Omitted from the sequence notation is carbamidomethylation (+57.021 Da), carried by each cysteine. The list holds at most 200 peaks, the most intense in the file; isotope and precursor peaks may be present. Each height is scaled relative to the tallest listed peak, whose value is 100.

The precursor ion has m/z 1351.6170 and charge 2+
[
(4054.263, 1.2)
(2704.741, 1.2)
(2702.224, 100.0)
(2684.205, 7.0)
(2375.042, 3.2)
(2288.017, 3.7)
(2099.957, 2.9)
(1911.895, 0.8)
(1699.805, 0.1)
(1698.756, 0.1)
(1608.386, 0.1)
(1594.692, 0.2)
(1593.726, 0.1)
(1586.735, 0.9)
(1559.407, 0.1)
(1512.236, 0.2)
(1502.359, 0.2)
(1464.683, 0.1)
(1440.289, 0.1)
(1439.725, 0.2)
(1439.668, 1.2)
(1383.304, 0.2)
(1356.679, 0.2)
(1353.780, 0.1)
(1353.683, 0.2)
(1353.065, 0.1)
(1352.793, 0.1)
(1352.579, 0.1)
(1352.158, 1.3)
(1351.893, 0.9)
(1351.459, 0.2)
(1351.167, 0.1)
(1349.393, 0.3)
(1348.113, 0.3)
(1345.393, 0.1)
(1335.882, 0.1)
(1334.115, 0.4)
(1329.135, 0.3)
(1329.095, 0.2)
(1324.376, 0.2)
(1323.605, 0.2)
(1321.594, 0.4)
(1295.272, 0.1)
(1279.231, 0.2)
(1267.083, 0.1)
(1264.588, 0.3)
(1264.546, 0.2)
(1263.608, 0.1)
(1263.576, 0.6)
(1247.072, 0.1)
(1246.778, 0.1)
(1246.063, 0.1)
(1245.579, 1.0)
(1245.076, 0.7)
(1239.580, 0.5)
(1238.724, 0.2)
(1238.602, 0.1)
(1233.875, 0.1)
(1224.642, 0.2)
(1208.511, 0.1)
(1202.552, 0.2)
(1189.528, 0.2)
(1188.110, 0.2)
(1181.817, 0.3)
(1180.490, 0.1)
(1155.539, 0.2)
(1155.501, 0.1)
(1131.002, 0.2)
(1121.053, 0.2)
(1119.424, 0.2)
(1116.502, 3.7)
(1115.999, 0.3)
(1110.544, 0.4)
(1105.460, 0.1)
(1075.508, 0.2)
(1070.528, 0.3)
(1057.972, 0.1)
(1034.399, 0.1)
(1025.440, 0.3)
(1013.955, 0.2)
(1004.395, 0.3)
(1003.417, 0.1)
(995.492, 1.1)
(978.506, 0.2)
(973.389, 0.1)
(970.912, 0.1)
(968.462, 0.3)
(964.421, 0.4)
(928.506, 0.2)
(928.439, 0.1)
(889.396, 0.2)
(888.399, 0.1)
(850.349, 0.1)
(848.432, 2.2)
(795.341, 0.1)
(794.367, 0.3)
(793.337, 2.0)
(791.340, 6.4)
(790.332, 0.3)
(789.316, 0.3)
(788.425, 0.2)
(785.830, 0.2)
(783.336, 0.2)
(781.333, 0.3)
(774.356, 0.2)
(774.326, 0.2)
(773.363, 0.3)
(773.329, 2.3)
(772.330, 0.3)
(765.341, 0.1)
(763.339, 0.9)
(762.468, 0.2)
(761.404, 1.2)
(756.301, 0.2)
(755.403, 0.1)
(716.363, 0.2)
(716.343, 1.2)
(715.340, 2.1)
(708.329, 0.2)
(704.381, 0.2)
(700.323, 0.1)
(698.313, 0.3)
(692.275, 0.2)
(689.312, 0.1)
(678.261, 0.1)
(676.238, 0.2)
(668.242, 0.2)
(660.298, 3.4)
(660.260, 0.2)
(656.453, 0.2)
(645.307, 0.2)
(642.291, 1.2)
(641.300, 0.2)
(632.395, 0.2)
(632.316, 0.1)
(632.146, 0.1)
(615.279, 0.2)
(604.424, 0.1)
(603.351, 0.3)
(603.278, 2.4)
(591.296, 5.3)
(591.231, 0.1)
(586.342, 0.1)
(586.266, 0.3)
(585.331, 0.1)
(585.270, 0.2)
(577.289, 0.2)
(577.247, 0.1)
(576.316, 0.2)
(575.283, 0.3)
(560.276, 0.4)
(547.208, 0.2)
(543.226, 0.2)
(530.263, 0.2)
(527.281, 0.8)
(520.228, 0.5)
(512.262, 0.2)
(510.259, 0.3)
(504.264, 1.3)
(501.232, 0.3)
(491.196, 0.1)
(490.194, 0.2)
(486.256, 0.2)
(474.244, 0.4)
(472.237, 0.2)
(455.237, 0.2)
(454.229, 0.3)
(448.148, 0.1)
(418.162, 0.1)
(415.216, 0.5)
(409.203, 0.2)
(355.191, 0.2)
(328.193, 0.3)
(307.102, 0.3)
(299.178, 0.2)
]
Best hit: DVLSGMGMPDIFSNGADFSGISEDLK
Confidence in the match: fairly high, 90%
Modifications: none; Calculated monoisotopic mass: 2701.2251 Da; Intensity explained: 77%; Measured neutral mass: 2701.219 Da
Marked peaks:
mz,ion
415.216,b4
454.229,b5-18
472.237,b5
486.256,y4-18
504.264,y4
575.283,a6
585.270,b6-18
591.296,y5
603.278,b6
642.291,b7-18
660.298,b7
704.381,y6
761.404,y7
763.339,a8
773.329,b8-18
774.326,b8-18 isotope
791.340,b8
848.432,y8
888.399,b9
995.492,y9
1003.417,b10
1115.999,y21^2+
1116.502,b11
1263.576,b12
1264.588,b12 isotope
1439.668,y14
1586.735,y15
1699.805,y16
1911.895,y18
2099.957,y20
2288.017,y22
2375.042,y23
2702.224,p

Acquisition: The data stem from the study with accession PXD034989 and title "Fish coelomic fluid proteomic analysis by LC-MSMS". Cleavage enzyme: trypsin. Note that the instrument was timsTOF Pro.